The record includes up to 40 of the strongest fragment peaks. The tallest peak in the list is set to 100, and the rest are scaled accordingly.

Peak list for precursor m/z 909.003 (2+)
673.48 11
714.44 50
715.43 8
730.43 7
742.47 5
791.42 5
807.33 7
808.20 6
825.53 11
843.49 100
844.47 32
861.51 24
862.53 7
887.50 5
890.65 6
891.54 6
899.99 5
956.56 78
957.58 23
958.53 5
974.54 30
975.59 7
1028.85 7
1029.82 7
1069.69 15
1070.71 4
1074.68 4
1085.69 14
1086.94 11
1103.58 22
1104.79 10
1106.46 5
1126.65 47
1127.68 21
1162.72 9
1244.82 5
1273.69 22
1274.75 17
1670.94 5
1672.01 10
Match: TLTDLFGLIEPEDLIK, 90%
Elemental formula: C84H137N17O27
Matched intensity: 84%
Cleavages seen: 7 of 15
Measured neutral mass: 1815.991 Da
Residues whose order the peaks leave open: T1-L5, P11-I15
Peak labels: 673.48 b6-H2O; 714.44 y6; 715.43 y6 isotope; 730.43 b7-H2O; 742.47 y13-H2O++; 825.53 y7-H2O; 843.49 y7; 844.47 y7 isotope; 861.51 b8; 862.53 b8 isotope; 899.99 precursor-H2O++; 956.56 y8; 957.58 y8 isotope; 974.54 b9; 975.59 b9 isotope; 1069.69 y9; 1070.71 y9 isotope; 1085.69 b10-H2O; 1103.58 b10; 1126.65 y10; 1127.68 y10 isotope; 1273.69 y11; 1274.75 y11 isotope; 1670.94 b15

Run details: Organisms in this study: Bathymodiolus thermophilus and Bathymodiolus azoricus. Experimental condition: material: gill tissue. Enzymatic digestion was performed using trypsin. The fragment scans are low resolution (about ±0.5 m/z).